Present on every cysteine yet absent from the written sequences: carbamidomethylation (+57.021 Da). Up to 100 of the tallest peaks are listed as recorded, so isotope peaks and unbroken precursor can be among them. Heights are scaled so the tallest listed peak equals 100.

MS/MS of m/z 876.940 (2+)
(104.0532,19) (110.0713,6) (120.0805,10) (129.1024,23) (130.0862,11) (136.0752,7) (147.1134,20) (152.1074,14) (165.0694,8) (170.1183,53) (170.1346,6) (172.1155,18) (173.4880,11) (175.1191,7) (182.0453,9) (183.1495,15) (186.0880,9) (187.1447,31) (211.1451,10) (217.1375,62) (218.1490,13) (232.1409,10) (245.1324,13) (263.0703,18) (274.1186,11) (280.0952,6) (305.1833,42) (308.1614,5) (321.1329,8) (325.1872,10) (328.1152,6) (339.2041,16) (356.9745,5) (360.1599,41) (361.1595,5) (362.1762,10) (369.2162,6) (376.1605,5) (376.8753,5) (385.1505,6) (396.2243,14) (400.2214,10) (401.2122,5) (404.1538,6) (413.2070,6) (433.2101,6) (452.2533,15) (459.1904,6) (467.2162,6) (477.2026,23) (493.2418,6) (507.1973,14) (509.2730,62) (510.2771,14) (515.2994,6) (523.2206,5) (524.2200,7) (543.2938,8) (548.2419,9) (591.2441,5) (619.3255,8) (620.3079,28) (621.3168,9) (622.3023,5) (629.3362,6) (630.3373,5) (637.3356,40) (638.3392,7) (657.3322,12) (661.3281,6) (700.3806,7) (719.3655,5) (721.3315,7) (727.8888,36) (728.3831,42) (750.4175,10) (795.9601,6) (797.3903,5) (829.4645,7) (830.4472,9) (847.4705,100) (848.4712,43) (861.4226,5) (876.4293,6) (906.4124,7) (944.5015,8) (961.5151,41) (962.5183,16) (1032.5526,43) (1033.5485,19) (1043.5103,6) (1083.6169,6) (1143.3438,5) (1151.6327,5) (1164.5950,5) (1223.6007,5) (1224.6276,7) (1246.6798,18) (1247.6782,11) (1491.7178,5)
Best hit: MLDM[Oxidation]K[hydroxyisobutyryl]ANPIQGFSAK [90%]
PTMs: oxidation on M4 and hydroxyisobutyrylation on K5
Formula: C76H125N19O24S2
Bonds covered: 13 of 14
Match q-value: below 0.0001
Precursor neutral mass: 1751.865 Da
Order not shown by the fragments: M1-L2
Matched peaks: imm(M) 104.0532; imm(F) 120.0805; y1-H2O 129.1024; y1-NH3 130.0862; y1 147.1134; internal-PI-CO 183.1495; internal-AN 186.0880; internal-PI 211.1451; a2 217.1375; y2 218.1490; b2 245.1324; internal-DM[Oxidation] 263.0703; y3 305.1833; internal-NPI 325.1872; internal-PIQ 339.2041; b3 360.1599; b3 isotope 361.1595; internal-M[Oxidation]K[hydroxyisobutyryl] 362.1762; internal-ANPI 396.2243; internal-K[hydroxyisobutyryl]AN 400.2214; internal-M[Oxidation]K[hydroxyisobutyryl]A 433.2101; y4 452.2533; internal-DM[Oxidation]K[hydroxyisobutyryl] 477.2026; b4 507.1973; y5 509.2730; y5 isotope 510.2771; internal-PIQGF 543.2938; internal-DM[Oxidation]K[hydroxyisobutyryl]A 548.2419; y6-H2O 619.3255; y6-NH3 620.3079; y6-NH3 isotope 621.3168; y6 637.3356; y6 isotope 638.3392; b5-CH4SO 657.3322; b5 721.3315; y7 750.4175; y8-H2O 829.4645; y8-NH3 830.4472; y8 847.4705; y8 isotope 848.4712; b7 906.4124; y9 961.5151; y9 isotope 962.5183; y10 1032.5526; y10 isotope 1033.5485; y11 1246.6798; y11 isotope 1247.6782; y13-NH3 1491.7178

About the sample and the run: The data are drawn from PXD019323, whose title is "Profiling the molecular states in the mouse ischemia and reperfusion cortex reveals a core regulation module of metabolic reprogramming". The origin of the sample is Mus musculus. The peptides come from proteins digested with trypsin. Fragmentation: HCD; instrument: Q Exactive Plus.